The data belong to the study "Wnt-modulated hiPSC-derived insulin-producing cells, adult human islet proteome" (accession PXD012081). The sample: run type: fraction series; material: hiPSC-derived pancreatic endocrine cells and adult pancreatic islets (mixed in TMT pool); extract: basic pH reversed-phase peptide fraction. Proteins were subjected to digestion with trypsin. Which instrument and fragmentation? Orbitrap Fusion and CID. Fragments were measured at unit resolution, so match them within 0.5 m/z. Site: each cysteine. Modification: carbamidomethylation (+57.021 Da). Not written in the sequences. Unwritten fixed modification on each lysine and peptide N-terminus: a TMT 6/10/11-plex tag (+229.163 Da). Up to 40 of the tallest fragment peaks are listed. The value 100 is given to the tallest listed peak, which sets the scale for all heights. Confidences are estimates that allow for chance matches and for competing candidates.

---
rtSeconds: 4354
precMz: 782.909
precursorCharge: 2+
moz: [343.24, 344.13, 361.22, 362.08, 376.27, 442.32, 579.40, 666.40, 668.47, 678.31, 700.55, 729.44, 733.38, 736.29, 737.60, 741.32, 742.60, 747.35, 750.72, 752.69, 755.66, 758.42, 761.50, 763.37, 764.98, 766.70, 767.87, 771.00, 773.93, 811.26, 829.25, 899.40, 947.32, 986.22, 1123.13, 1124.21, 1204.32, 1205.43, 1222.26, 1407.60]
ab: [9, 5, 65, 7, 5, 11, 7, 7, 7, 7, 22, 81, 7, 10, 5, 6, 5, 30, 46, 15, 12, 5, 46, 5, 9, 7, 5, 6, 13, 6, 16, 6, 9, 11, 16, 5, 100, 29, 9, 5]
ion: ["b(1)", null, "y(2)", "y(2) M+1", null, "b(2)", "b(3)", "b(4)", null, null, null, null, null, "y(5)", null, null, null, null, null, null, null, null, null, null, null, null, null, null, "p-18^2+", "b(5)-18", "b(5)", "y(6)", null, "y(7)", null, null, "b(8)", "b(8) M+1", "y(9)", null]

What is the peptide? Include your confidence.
{"LVHSYPYDWR": "99%"}

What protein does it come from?
Isoleucine--tRNA ligase, mitochondrial (IARS2, Q9NSE4), residues 459 to 468.

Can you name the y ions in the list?
y2, y5, y6, y7 and y9.

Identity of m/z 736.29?
What appears at m/z 736.29 is y(5), namely the last 5 residues (PYDWR), charge 1+.

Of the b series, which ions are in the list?
b1, b2, b3, b4, b5 and b8.